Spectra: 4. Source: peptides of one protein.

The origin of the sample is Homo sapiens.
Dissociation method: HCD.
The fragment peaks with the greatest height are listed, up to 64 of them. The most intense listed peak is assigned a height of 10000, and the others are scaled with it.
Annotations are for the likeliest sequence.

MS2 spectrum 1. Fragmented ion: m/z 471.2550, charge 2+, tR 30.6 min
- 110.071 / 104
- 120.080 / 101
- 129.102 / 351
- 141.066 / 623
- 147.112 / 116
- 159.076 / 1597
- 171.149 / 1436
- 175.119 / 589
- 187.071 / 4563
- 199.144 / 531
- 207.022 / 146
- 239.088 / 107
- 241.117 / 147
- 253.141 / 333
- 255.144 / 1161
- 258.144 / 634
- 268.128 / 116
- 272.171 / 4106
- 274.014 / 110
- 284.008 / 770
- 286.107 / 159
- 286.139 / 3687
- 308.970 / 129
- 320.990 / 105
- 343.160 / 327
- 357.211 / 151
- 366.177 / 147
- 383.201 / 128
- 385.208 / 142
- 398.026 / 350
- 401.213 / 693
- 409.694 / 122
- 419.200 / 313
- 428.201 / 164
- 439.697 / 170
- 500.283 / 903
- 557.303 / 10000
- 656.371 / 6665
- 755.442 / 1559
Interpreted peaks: y1 +R (175.12) | y2 +P (272.17) | y3 +E (401.21) | y4 +V (500.28) | y5 +G (557.30) | y6 +V (656.37) | y7 +V (755.44) | b2 +GE (187.07) | b3 +V (286.14) | b4 +V (385.21) | y2-NH3 (255.14) | y3-H2O (383.20) | b3-H2O (268.13) | a2 (159.08) | a3 (258.14) | a4 (357.21) | internal VV-CO (171.15) | internal VV (199.14)
Proposed sequence: GEVVGVEPR (secure)

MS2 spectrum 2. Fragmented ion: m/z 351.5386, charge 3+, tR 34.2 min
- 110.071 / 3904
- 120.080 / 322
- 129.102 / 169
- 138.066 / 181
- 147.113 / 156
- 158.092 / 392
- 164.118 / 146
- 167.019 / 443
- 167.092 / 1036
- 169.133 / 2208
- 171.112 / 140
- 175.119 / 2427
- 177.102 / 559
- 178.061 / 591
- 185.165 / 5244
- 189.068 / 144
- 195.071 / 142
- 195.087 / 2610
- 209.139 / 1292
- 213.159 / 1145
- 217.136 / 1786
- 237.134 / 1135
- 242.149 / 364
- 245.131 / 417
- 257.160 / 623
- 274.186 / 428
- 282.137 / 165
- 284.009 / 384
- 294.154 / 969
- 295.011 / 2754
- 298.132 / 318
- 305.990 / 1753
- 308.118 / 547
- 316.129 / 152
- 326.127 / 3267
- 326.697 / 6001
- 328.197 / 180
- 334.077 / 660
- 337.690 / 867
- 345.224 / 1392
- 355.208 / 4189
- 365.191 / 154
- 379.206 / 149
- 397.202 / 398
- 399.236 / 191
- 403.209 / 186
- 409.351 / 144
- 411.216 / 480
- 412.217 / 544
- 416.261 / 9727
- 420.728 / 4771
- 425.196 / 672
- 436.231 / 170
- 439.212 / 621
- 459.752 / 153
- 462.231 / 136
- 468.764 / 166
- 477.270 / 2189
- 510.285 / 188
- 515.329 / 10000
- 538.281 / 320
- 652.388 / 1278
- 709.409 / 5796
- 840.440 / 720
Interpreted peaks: y1 +R (175.12) | y2 +V (274.19) | y3 +A (345.22) | y4 +A (416.26) | y5 +V (515.33) | y6 +H (652.39) | y6++ (326.70) | y7 +G (709.41) | y7++ (355.21) | y8++ +M (420.73) | y9++ +L (477.27) | b2 +VL (213.16) | b5 +MGH (538.28) | y1-NH3 (158.09) | y2-NH3 (257.16) | y3-NH3 (328.20) | y4-NH3 (399.24) | y8-NH3++ (412.22) | a2 (185.17) | a5 (510.29) | internal GH-CO (167.09) | internal VA (171.11) | internal MG (189.07) | internal GH (195.09) | internal HV-CO (209.14) | internal LM-CO (217.14) | internal HV (237.13) | internal VAA (242.15) | internal LM (245.13) | internal GHV (294.15) | internal MGH (326.13) | internal GHVA (365.19) | internal HVAA (379.21) | internal MGHV (425.20) | internal LMGH (439.21) | immonium H (110.07)
Proposed sequence: VLMGHVAAVR (secure)

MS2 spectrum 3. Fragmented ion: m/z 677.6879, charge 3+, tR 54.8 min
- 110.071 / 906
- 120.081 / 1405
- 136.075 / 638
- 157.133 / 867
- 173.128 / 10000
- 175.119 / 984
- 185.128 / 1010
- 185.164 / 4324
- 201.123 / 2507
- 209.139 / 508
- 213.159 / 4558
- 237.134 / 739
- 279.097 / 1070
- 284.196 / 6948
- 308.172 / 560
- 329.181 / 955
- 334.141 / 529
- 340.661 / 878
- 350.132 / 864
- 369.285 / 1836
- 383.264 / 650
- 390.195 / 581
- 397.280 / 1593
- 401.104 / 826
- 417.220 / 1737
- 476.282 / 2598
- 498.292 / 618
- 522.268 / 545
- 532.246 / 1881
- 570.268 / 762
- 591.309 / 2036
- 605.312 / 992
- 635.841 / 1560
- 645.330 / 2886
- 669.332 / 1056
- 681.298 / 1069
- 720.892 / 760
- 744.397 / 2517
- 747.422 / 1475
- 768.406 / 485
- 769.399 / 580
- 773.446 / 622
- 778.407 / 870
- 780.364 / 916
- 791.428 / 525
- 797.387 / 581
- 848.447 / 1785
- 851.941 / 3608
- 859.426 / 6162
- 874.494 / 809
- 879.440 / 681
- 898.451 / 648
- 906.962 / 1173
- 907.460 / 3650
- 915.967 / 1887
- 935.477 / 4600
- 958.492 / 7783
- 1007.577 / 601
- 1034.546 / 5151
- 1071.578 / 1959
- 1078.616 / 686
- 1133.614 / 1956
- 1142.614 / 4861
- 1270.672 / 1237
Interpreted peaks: y1 +R (175.12) | y4 +TSI (476.28) | y5 +D (591.31) | y7 +SL (791.43) | y8 +G (848.45) | y9 +S (935.48) | y10 +V (1034.55) | y11 +V (1133.61) | y12 +H (1270.67) | y12++ (635.84) | y16++ (851.94) | y17++ +Q (915.97) | b2 +SL (201.12) | b3 +Q (329.18) | y17-H2O++ (906.96) | y17-NH3++ (907.46) | a2 (173.13) | internal HV-CO (209.14) | internal HV (237.13) | internal GIH (308.17) | immonium H (110.07) | immonium F (120.08)
Proposed sequence: SLQFDGIHVVSGSLDTSIR (secure)

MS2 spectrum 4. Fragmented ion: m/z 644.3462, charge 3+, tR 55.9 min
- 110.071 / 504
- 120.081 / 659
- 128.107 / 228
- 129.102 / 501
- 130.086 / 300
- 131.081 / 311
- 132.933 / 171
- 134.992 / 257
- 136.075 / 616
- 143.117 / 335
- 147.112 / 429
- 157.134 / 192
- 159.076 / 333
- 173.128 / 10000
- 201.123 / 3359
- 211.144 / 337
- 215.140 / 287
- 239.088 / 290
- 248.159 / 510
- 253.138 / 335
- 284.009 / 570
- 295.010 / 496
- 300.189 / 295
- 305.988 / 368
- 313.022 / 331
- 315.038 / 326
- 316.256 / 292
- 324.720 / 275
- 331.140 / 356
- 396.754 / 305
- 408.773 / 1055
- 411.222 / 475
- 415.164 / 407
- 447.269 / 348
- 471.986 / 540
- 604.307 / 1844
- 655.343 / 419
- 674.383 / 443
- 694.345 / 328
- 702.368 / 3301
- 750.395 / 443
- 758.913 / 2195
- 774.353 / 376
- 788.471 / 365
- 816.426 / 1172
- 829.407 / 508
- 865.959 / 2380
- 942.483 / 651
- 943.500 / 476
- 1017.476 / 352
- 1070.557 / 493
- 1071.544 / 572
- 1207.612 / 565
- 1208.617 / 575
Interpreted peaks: y1 +K (147.11) | y2 +T (248.16) | y3 +Y (411.22) | y5 +PF (655.34) | y7 +SS (829.41) | y8 +L (942.48) | y9 +Q (1070.56) | y10 +H (1207.61) | y10++ (604.31) | y12++ +PV (702.37) | y13++ +L (758.91) | y14++ +D (816.43) | y15++ +V (865.96) | b2 +SI (201.12) | b3 +V (300.19) | y1-H2O (129.10) | y1-NH3 (130.09) | y13-NH3++ (750.40) | a2 (173.13) | internal LP (211.14) | internal LPVH (447.27) | immonium H (110.07) | immonium F (120.08) | immonium Y (136.08) | y10 13C (1208.62)
Proposed sequence: SIVDLPVHQLSSPFYTK (secure)

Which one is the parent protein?
F-box/WD repeat-containing protein 7 (FBXW7, Q969H0).

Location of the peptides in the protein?
GEVVGVEPR (57-65), SIVDLPVHQLSSPFYTK (148-164), VLMGHVAAVR (496-505), SLQFDGIHVVSGSLDTSIR (546-564).

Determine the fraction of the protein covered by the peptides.
Out of 707 residues, 55; that is 8%.